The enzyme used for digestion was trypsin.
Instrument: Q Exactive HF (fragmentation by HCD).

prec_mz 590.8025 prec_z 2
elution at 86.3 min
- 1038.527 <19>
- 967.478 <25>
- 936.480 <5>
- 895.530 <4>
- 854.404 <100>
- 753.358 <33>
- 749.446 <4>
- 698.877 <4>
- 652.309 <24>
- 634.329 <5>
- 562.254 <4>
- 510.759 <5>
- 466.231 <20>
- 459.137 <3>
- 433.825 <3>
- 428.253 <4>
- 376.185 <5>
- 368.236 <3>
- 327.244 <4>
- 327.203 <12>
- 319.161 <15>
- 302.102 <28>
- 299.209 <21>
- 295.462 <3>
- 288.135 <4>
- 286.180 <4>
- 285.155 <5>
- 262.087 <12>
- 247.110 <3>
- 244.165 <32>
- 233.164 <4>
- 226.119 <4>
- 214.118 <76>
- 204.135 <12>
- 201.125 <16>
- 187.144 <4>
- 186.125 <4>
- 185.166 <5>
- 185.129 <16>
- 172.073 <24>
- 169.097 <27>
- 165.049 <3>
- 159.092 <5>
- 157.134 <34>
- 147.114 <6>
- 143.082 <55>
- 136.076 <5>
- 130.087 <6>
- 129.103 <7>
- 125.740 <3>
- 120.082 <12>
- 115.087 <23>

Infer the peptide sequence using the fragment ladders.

With m/z 590.8025 and charge 2+, the precursor has a neutral mass of 1179.590 Da.

Start at 19.018 (water plus a proton) and follow the y series from the C-terminus:
y1 147.114: +128.096 = K
y2 204.135: +57.021 = G
y3 319.161: +115.026 = D
y4 466.231: +147.070 = F
y5 652.309: +186.078 = W
y6 753.358: +101.049 = T
y7 854.404: +101.046 = T
y9 1038.527: +184.123 = a gap that could be A + L/I
From the last y ion to the whole peptide (MH+): 142.07 = maybe A + A

With a proton (1.007) as the starting point, the b ladder from the N-terminus reads:
b2 143.082: +142.075 = maybe A + A
b3 214.118: +71.036 = A
b4 327.203: +113.085 = L/I
b5 428.253: +101.050 = T

From these steps alone: [gap 142.075]ALTTWFDGK. Leu and Ile weigh the same, so both are written L.

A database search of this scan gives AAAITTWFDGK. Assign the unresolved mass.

- AA: calculated 142.074, observed 142.075
Whole peptide: calculated 1179.592 Da, measured 1179.590.

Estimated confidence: 99%
Fragment annotation:
y7: 854.404
b3: 214.118
b2: 143.082
int AI-CO: 157.134
y6: 753.358
y5: 652.309
a2: 115.087
a4: 299.209
y4: 466.231
y9: 1038.527
int AI: 185.129
y3: 319.161
b4: 327.203
y2: 204.135
imm F: 120.082
y1-H2O: 129.103
y1-NH3: 130.087
y1: 147.114
imm W: 159.092
y9-H2O(2+): 510.759
a3: 186.125
b5: 428.253
int TW: 288.135